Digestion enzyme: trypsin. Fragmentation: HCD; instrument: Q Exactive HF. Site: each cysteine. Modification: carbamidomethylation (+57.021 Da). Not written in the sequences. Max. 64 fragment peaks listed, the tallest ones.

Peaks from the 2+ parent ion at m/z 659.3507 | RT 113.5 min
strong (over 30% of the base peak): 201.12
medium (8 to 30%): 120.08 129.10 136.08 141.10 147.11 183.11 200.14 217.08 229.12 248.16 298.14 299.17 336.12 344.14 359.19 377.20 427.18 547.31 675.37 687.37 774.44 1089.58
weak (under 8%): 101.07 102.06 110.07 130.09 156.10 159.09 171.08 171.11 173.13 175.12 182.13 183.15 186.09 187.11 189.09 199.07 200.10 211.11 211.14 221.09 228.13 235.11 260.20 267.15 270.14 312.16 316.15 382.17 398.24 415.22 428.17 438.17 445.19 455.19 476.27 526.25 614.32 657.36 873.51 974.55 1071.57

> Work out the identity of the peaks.
| m/z | ion |
|---|---|
| 101.07 | imm(Q) |
| 102.06 | imm(E) |
| 129.10 | y1-H2O |
| 130.09 | y1-NH3 |
| 147.11 | y1 |
| 171.11 | int. AV |
| 189.09 | int. DT-CO |
| 199.07 | int. DT-H2O |
| 200.10 | int. QA |
| 200.14 | int. VQ-CO |
| 201.12 | a2 |
| 211.11 | b2-H2O |
| 217.08 | int. DT |
| 228.13 | int. VQ |
| 229.12 | b2 |
| 248.16 | y2 |
| 299.17 | int. VQA |
| 316.15 | a3 |
| 344.14 | b3 |
| 359.19 | y3-H2O |
| 377.20 | y3 |
| 398.24 | int. VVQA |
| 415.22 | int. DTVV |
| 427.18 | b4-H2O |
| 445.19 | b4 |
| 476.27 | y4 |
| 526.25 | b5-H2O |
| 547.31 | y5 |
| 657.36 | y6-H2O |
| 675.37 | y6 |
| 774.44 | y7 |
| 873.51 | y8 |
| 974.55 | y9 |
| 1071.57 | y10-H2O |
| 1089.58 | y10 |

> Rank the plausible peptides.
DIDTVVQAVETK (prob. 99%)

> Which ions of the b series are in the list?
b2, b3 and b4.

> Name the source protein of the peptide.
IBR domain-containing protein (CELE_F14F9.4, Q9GUC8, Caenorhabditis elegans), residues 900 to 911.

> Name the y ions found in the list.
y1, y2, y3, y4, y5, y6, y7, y8, y9 and y10.

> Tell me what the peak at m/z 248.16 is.
mz=248.16; ion=y2; description=the last 2 residues (TK), charge 1+